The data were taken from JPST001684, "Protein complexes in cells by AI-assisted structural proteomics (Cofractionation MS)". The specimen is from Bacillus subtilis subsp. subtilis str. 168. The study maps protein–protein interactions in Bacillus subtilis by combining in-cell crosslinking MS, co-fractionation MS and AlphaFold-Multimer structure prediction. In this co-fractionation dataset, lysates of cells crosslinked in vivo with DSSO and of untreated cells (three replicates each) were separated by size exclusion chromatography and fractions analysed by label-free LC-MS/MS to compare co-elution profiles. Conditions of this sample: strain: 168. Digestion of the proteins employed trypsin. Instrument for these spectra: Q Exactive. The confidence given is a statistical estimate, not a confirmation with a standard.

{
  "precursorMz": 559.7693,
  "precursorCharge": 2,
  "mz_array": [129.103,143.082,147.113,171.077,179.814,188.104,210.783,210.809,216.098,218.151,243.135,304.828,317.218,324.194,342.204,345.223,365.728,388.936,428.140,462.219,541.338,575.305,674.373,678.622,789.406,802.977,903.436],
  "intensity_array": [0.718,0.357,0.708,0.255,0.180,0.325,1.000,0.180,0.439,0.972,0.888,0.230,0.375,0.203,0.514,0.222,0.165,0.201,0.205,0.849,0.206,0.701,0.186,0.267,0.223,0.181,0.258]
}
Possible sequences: {"NTNDVIGEEK": "99%"}
Elemental formula: C45H75N13O20
Calculated monoisotopic mass: 1117.5251 Da
Species: Bacillus subtilis
Measured neutral mass: 1117.524 Da
Annotated peaks:
y_1-H2O+ 129.103
y_1+ 147.113
a_2+ 188.104
b_2+ 216.098
b_4-NH3+ 428.140
y_4+ 462.219
y_5+ 575.305
y_6+ 674.373
y_7+ 789.406
y_8+ 903.436